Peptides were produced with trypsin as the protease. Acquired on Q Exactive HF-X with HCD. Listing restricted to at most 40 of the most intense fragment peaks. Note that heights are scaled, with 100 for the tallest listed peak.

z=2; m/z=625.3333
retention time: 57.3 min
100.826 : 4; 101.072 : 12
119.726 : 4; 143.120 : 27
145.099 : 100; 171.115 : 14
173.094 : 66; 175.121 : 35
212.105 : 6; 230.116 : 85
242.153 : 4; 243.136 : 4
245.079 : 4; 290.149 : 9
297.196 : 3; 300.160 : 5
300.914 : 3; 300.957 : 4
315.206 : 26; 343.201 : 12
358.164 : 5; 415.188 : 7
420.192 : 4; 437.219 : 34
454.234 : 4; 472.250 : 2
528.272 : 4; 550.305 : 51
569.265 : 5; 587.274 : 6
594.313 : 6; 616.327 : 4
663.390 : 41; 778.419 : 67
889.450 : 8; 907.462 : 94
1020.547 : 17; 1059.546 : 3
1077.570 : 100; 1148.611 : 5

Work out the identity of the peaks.
143.120: internal-GL-CO; 145.099: a2; 171.115: internal-GL; 173.094: b2; 175.121: y1; 212.105: b3-H2O; 230.116: b3; 242.153: internal-AGL; 243.136: internal-LE; 245.079: internal-ED; 290.149: y2; 300.160: internal-GLE; 315.206: a4; 343.201: b4; 358.164: internal-LED; 415.188: internal-GLED; 420.192: y3-NH3; 437.219: y3; 454.234: y7^2; 472.250: b5; 550.305: y4; 569.265: b6-H2O; 587.274: b6; 616.327: parent-H2O^2; 663.390: y5; 778.419: y6; 889.450: y7-H2O; 907.462: y7; 1020.547: y8; 1077.570: y9; 1148.611: y10

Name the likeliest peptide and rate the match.
TAGLEDIIFDR - 99%

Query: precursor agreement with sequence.
m/z calculated: 625.3248. Resulting error: +13.6 ppm.

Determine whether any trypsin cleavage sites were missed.
Missed cleavages: none.

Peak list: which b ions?
b2, b3, b4, b5 and b6.